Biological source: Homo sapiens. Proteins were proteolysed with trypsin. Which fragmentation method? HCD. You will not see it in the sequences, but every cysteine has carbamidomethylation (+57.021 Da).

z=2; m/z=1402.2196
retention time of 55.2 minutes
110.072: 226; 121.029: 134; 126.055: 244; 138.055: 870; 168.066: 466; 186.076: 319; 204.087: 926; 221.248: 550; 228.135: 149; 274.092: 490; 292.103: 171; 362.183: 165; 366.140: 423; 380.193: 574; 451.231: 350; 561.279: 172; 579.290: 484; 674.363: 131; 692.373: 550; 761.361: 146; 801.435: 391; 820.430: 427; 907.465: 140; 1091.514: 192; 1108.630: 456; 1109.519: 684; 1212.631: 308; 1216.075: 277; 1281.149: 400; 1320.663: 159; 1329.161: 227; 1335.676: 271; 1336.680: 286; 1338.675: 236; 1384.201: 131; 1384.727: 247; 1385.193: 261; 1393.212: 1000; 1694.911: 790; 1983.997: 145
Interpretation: ELHAQLQSSDGTGQSRPPLPSEDLLK
Estimated confidence: 90%
Not ruled out: none found
Chemical formula: C119H195N35O43; Error: +3.5 ppm; Bond coverage: 12 of 25
Ions assigned: 110.072 imm(H), 362.183 b3-H2O, 380.193 b3, 451.231 b4, 561.279 b5-H2O, 579.290 b5, 674.363 b6-H2O, 692.373 b6, 801.435 y7, 820.430 b7, 907.465 b8, 1091.514 b10-H2O, 1108.630 y10, 1109.519 b10, 1212.631 y23 2+, 1216.075 b23 2+, 1281.149 y24 2+, 1320.663 b25-NH3 2+, 1329.161 b25 2+, 1393.212 precursor-H2O 2+, 1694.911 y16, 1983.997 y19